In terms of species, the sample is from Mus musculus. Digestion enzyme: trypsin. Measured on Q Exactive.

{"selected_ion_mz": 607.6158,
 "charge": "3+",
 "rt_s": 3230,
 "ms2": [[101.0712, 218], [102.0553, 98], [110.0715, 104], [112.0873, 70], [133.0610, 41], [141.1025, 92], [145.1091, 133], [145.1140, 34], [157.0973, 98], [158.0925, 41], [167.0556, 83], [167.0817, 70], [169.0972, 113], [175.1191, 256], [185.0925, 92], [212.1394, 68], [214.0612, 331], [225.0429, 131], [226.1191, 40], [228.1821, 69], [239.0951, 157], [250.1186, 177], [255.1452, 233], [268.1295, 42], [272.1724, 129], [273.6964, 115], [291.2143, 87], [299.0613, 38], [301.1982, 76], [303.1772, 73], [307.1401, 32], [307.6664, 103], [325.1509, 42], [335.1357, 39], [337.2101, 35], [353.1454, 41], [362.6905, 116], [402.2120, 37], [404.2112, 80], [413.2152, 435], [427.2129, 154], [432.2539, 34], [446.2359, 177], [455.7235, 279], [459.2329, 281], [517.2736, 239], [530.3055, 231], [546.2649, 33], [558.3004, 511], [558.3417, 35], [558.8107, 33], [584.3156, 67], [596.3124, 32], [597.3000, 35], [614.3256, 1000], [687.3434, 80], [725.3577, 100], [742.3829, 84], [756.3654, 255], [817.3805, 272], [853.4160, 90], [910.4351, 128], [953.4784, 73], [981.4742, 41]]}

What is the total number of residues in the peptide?
16 residues long.

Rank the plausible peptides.
[iTRAQ4plex]-EQGVES[Phospho]PGAQPASSPR
Confidence: near certain, 99%
Close rivals: none found

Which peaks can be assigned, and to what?
imm. Q (101.0712) | imm. E (102.0553) | imm. R-NH3 (112.0873) | internal PA-CO (141.1025) | cleaved tag (145.1091) | internal GV (157.0973) | y1-NH3 (158.0925) | internal SP-H2O (167.0817) | internal PA (169.0972) | y1 (175.1191) | internal SP (185.0925) | internal QP (226.1191) | y2-NH3 (255.1452) | y2 (272.1724) | y6²⁺ (307.6664) | y7-H2O²⁺ (362.6905) | b2 (402.2120) | y9-NH3²⁺ (427.2129) | y4 (446.2359) | b3 (459.2329) | y5 (517.2736) | a4 (530.3055) | b4 (558.3004) | y6-H2O (596.3124) | y6-NH3 (597.3000) | y6 (614.3256) | b5 (687.3434) | y7-NH3 (725.3577) | y7 (742.3829) | b6-H3PO4 (756.3654) | b7-H3PO4 (853.4160) | b8-H3PO4 (910.4351) | b9-H3PO4 (981.4742)

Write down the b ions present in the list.
b2, b3, b4 and b5.

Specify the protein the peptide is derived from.
Alpha-taxilin (Txlna, Q6PAM1), residues 510 to 525.